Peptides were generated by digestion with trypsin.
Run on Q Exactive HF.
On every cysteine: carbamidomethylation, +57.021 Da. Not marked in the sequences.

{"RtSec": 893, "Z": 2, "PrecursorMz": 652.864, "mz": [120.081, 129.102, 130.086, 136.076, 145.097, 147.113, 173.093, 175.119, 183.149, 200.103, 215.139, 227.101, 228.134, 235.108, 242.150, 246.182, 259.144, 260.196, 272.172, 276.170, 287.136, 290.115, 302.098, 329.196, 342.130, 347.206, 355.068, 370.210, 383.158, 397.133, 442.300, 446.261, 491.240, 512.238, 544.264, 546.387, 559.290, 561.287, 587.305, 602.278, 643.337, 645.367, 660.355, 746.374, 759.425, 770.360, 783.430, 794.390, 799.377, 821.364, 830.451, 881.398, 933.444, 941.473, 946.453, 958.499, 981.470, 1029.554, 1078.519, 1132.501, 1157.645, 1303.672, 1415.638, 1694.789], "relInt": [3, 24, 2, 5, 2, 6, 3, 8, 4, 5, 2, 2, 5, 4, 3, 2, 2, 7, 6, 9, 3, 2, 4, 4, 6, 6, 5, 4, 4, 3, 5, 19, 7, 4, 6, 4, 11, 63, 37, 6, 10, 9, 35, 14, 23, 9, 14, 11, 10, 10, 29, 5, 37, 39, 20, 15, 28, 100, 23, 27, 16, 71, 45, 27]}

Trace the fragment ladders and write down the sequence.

A precursor at m/z 652.864 with charge 2+ means a neutral mass of 1303.713 Da.

In the y series, reading runs from the C-terminus and begins at water plus a proton (19.018):
y1 147.113: +128.095 = K
y2 260.196: +113.083 = L/I
y? 446.261: +186.065 = a gap that fits W, or A + D, or E + G (order open)
y? 561.287: +115.026 = tentatively D
y? 660.355: +99.068 = V
y? 759.425: +99.070 = V
y? 830.451: +71.026 = A
y? 1029.554: +199.103 = a gap that fits A + Q (order open)
y? 1157.645: +128.091 = K
Delta mass, final y ion to intact peptide (MH+): 147.08 = F

b series, N-terminal end first, starting from the mass of a proton (1.007):
b2 276.170: +275.163 = a gap that fits F + K (order open)
b3 347.206: +71.036 = A
b? 645.367: +298.161 = an open gap

Between the cleavages of b 347.206 and y 830.451, by the precursor mass: 128.07 = Q

Combined: FKAQAVV[115.026 Da][186.065 Da]LK. These steps give only the mass of each gap. Leu and Ile weigh the same, so both are written L.

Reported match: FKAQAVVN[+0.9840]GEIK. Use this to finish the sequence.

The gap of 115.026 is N[+0.9840], calculated 115.027.
The gap of 186.065 is GE, calculated 186.064.
The peptide's calculated mass is 1303.714 Da.

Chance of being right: 0.98
Peak assignments: Imm-F 120.081, y1-H2O 129.102, y1-NH3 130.086, y1 147.113, b2-NH3 259.144, y2 260.196, b2 276.170, int(N[+0.9840]GE) 302.098, b3-H2O 329.196, b3 347.206, int(AQAV) 370.210, y4 446.261, y5-NH3 544.264, y5 561.287, y6-NH3 643.337, b6 645.367, y6 660.355, y7 759.425, y8 830.451, y10 1029.554, y11 1157.645